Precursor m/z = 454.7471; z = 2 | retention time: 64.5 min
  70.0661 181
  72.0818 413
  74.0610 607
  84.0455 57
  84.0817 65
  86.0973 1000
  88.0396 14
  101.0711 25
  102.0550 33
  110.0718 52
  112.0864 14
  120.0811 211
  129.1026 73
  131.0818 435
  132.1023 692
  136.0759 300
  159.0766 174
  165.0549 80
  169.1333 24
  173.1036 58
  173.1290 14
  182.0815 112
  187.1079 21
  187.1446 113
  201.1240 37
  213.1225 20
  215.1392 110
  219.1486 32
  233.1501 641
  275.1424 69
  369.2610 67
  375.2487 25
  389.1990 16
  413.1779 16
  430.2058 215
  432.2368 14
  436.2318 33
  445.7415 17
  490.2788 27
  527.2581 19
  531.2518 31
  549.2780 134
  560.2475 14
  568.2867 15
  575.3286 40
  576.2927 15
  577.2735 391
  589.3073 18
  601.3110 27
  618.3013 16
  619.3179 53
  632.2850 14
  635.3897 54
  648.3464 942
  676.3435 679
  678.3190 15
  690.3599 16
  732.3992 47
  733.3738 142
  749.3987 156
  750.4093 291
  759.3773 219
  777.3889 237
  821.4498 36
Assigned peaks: {"132.1023": "y1+", "233.1501": "y2+", "635.3897": "y5+", "750.4093": "y6+", "821.4498": "y7+", "159.0766": "b2+", "430.2058": "b4+", "577.2735": "b5+", "676.3435": "b6+", "777.3889": "b7+", "389.1990": "b7++", "215.1392": "y2-H2O+", "732.3992": "y6-H2O+", "413.1779": "b4-NH3+", "560.2475": "b5-NH3+", "759.3773": "b7-H2O+", "131.0818": "a2+", "549.2780": "a5+", "648.3464": "a6+", "749.3987": "a7+", "445.7415": "prec-H2O++", "173.1290": "internal VT-CO", "201.1240": "internal VT", "72.0818": "imm V", "74.0610": "imm T", "86.0973": "imm L/I", "88.0396": "imm D", "112.0864": "imm R-NH3", "120.0811": "imm F"}
Matches:
1. SADRFVTL | confident
Elemental formula: C40H65N11O13
Monoisotopic mass: 907.4763 Da
Intensity explained: 80%
Backbone bonds with an ion: 7 of 7
Source protein: Protein CIP2A (CIP2A, Q8TCG1)
Position in protein: 381-388
Organism: Homo sapiens
Measured neutral mass: 907.480 Da
Residues whose order the peaks leave open: none

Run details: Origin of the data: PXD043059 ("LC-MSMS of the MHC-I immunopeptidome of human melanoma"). The analysed material came from Homo sapiens. Sample details: extract: MHC class I immunoprecipitated peptides. Peptides analyzed as is, no protease digest. Instrument used: orbitrap.